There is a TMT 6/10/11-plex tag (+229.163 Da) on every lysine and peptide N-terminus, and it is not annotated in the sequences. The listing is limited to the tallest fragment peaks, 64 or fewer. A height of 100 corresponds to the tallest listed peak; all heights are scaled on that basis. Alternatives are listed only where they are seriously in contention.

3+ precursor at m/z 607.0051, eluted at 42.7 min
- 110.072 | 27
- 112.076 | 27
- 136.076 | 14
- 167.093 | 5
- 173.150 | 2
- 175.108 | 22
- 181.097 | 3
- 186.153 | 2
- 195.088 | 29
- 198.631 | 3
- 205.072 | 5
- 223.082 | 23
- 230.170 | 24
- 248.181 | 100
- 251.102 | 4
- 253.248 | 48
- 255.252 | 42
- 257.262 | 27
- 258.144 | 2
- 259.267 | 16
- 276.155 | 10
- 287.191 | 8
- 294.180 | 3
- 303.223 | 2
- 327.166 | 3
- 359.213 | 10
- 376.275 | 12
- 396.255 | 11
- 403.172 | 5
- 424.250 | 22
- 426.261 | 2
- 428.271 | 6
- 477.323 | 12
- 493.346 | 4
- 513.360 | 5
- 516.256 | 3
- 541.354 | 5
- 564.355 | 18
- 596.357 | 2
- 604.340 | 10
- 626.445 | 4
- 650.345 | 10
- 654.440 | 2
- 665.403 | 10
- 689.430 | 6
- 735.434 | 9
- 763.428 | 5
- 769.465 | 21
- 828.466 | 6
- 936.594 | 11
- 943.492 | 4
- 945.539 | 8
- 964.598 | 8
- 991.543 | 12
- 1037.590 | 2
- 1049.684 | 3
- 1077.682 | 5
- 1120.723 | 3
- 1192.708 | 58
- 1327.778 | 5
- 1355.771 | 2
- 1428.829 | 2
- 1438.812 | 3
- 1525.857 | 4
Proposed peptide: GHPT[+27.9949]LIDYTSTK (high, 85%)
Monoisotopic mass: 1817.9929 Da | Precursor mass error: +0.3 ppm | Intensity explained: 26% | Backbone bonds with an ion: 10 of 11 | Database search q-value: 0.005 | From protein: NADPH-dependent aldehyde reductase 1 (KIW84_030484, A0A9D4XPH4) | Position in protein: 190-201 | Precursor neutral mass: 1817.993 Da | Residues the ladder does not order: P3-T4
Peak annotations:
110.072: immonium H
136.076: immonium Y
230.170: intact tag
287.191: b1
376.275: y1
396.255: a2
424.250: b2
477.323: y2
564.355: y3
650.345: b4
665.403: y4
735.434: a5
763.428: b5
828.466: y5
943.492: y6
991.543: b7

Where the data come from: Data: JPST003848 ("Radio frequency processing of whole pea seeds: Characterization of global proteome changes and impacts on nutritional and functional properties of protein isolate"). The sample is from Lathyrus oleraceus subsp. oleraceus. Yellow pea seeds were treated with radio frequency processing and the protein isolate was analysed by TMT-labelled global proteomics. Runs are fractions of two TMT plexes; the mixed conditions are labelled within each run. The sample: material: seed protein isolate. Digestion was done with trypsin. Recorded on Q Exactive.